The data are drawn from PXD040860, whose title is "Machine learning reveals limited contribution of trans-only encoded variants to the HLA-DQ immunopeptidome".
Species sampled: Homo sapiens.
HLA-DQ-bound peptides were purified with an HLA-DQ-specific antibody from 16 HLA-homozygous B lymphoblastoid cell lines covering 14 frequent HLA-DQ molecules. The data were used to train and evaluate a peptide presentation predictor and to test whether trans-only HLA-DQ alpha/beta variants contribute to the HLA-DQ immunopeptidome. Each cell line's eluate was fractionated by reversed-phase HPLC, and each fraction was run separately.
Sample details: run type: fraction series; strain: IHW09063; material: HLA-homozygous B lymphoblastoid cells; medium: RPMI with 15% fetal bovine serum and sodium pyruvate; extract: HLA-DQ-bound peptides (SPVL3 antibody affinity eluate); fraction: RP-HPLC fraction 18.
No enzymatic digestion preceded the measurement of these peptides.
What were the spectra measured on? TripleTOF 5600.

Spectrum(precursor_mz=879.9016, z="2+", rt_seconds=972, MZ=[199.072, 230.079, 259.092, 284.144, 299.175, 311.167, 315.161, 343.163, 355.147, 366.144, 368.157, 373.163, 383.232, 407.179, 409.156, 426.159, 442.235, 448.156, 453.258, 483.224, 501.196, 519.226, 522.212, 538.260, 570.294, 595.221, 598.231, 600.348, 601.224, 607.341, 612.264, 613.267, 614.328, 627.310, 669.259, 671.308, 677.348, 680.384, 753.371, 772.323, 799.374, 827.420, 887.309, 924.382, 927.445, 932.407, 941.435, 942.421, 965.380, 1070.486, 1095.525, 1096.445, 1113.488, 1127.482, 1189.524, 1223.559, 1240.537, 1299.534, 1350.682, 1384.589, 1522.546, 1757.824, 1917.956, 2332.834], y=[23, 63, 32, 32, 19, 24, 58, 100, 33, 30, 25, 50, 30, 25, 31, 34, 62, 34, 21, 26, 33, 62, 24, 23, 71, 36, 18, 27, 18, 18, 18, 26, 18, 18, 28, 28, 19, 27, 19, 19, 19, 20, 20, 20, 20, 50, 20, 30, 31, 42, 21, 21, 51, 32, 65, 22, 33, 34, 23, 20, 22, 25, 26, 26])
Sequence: NDIVQGAEDQGIQGEEG
Estimated probability: 99%
Error: +10.4 ppm; Intensity explained: 39%; Organism: Homo sapiens; Precursor neutral mass: 1757.789 Da
Fragment matches:
* 343.163 = b3
* 570.294 = b5
* 1189.524 = y12
* 230.079 = b2
* 442.235 = b4
* 315.161 = a3
* 932.407 = y9
* 1070.486 = b10
* 1299.534 = y13-H2O
* 501.196 = y5-H2O
* 1127.482 = b11
* 259.092 = int EE
* 942.421 = b9
* 671.308 = y7-H2O
* 1223.559 = b12-NH3
* 799.374 = y8-H2O
* 299.175 = int QGI
* 627.310 = b6